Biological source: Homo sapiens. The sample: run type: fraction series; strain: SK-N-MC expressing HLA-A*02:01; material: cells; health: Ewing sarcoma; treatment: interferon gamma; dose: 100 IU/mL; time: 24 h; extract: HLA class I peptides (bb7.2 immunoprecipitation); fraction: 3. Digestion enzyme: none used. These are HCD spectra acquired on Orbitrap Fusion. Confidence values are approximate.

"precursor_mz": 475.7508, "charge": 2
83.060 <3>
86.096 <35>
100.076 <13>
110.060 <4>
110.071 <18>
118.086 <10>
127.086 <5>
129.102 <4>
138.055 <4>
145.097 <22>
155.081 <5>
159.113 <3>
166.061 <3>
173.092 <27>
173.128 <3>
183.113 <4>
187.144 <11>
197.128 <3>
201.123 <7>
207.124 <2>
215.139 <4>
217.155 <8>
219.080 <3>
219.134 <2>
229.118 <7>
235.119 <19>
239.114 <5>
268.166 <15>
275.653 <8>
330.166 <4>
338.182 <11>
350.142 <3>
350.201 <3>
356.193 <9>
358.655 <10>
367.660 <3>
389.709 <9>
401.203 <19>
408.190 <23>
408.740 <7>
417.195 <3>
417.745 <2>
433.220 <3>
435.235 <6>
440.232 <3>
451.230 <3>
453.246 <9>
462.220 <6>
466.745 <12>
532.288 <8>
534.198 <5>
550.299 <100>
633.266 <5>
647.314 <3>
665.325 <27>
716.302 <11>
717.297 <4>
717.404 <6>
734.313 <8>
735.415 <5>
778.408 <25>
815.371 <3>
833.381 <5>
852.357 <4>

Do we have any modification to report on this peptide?
No reportable modification.

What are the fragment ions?
86.096 (imm. L/I) | 100.076 (y1-H2O) | 110.071 (imm. H) | 118.086 (y1) | 145.097 (a2) | 155.081 (b2-H2O) | 173.092 (b2) | 187.144 (int. TL-CO) | 197.128 (int. TL-H2O) | 201.123 (y2-H2O) | 207.124 (int. PH-CO) | 215.139 (int. TL) | 219.134 (y2) | 229.118 (int. LD) | 235.119 (int. PH) | 239.114 (int. HT) | 268.166 (b3-H2O) | 275.653 (y5++) | 330.166 (int. TLD) | 338.182 (y3-H2O) | 356.193 (y3) | 389.709 (y7++) | 401.203 (b4) | 433.220 (int. PPHT) | 435.235 (y4-H2O) | 440.232 (y8++) | 453.246 (y4) | 466.745 (precursor-H2O++) | 532.288 (y5-H2O) | 550.299 (y5) | 647.314 (y6-H2O) | 665.325 (y6) | 778.408 (y7)

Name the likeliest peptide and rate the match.
#1 ATLDPPHTV: high
Another precursor seems to contribute: AM(ox)NSNVTVV/2 at m/z 475.73, with 217.155 (y2) | 219.080 (b2) | 534.198 (b5) | 633.266 (b6) | 734.313 (b7) | 833.381 (b8)